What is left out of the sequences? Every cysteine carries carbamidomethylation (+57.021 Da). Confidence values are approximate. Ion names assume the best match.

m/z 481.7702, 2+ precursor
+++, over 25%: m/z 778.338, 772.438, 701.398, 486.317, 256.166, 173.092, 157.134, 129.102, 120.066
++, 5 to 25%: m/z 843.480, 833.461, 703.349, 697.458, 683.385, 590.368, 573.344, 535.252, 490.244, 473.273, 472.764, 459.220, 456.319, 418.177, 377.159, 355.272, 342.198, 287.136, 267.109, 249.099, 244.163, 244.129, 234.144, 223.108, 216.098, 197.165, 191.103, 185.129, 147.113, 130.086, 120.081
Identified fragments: 120.066 y1+ | 173.092 y2-H2O+ | 191.103 y2+ | 216.098 int. SQ | 244.129 y3-H2O+ | 287.136 int. SQA | 342.198 b6-H2O++ | 355.272 b3+ | 418.177 int. MSQA | 459.220 y5-H2O+ | 472.764 prec-H2O++ | 486.317 b4+ | 573.344 b5+ | 683.385 b6-H2O+ | 701.398 b6+ | 703.349 y7-H2O+ | 772.438 b7+ | 843.480 b8+
Best candidate: KLIMSQAAT
Reliability: 99%
Modifications: none | Elemental formula: C41H75N11O13S | Calculated mass: 961.5267 Da | Mass error: -0.8 ppm | Explained intensity: 57% | Backbone bonds with an ion: 6 of 8 | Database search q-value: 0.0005 | Species: Trichoplusia ni | Precursor neutral mass: 961.526 Da | Order not fixed by the main ion series: K1-I3

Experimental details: The study's record names Spodoptera frugiperda and Trichoplusia ni. Cleaved with trypsin. The peak lists were processed by MaxQuant, which moves fragments of known charge to their 1+ m/z.